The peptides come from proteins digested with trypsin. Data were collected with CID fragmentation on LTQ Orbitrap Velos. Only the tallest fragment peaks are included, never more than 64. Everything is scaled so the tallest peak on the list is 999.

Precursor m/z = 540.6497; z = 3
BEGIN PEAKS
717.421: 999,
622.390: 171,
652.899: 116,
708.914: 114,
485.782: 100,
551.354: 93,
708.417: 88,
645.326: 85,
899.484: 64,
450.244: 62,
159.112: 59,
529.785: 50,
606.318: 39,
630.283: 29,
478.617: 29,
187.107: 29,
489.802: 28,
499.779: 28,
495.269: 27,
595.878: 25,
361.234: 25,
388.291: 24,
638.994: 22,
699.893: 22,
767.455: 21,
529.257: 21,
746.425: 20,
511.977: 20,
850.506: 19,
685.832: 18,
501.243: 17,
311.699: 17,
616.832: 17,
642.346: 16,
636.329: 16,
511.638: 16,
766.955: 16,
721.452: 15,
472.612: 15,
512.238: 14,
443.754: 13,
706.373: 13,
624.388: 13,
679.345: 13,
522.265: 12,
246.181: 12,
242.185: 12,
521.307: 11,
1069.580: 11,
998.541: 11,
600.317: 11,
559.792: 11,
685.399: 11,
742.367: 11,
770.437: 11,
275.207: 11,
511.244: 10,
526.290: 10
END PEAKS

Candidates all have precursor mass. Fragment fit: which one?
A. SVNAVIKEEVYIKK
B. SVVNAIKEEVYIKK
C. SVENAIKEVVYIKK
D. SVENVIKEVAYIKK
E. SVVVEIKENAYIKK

(D)

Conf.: 99%
Labelled peaks: 717.42 [y12^2+], 622.39 [y5], 652.90 [y11^2+], 708.91 [y12-NH3^2+], 551.35 [y4], 708.42 [y12-H2O^2+], 899.48 [b8], 450.24 [b8^2+], 159.11 [a2], 478.62 [y12^3+], 187.11 [b2], 489.80 [y8^2+], 499.78 [b9^2+], 595.88 [y10^2+], 361.23 [y6^2+], 388.29 [y3], 767.46 [y13^2+ isotope], 529.26 [b5], 850.51 [y7], 311.70 [y5^2+], 616.83 [b11^2+], 642.35 [b6], 511.64 [y13^3+], 766.96 [y13^2+], 721.45 [y6], 512.24 [b5-NH3], 242.19 [int IK], 1069.58 [b10], 998.54 [b9], 770.44 [b7], 275.21 [y2], 511.24 [b5-H2O], 526.29 [b10-H2O^2+]